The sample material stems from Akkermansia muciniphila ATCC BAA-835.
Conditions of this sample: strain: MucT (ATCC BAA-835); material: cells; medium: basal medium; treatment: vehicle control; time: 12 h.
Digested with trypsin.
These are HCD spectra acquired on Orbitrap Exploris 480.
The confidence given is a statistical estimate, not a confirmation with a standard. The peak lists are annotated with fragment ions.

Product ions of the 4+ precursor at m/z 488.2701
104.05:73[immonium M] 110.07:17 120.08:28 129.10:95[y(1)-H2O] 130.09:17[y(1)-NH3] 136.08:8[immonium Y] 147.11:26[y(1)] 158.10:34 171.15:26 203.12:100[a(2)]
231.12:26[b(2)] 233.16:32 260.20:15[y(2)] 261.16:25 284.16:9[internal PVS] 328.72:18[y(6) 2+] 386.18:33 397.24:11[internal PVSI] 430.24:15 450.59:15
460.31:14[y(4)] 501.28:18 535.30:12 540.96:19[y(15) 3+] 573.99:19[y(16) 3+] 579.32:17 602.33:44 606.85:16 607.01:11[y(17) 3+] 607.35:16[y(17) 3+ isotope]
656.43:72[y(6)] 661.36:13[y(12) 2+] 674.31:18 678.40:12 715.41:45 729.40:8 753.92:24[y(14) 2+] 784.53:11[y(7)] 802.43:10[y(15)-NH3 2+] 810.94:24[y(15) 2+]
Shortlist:
#1 MVVNGKDGYAMKPVSILK (confidence 99%)
PTMs: none; Theoretical neutral mass: 1949.0478 Da; Precursor error: +1.8 ppm; Matched intensity: 60%; Cleavages seen: 10 of 17; Source protein: General substrate transporter (Amuc_0419, B2UNE5); Residues: 501-518; Protein's organism: Akkermansia muciniphila; Residues the ladder does not order: G5-K6, D7-M11, P13-V14, S15-I16
Likely co-fragmented peptide: FLITAGPTR (2+), giving b(2) 261.16, y(4) 430.24, y(5) 501.28, y(6) 602.33, y(7) 715.41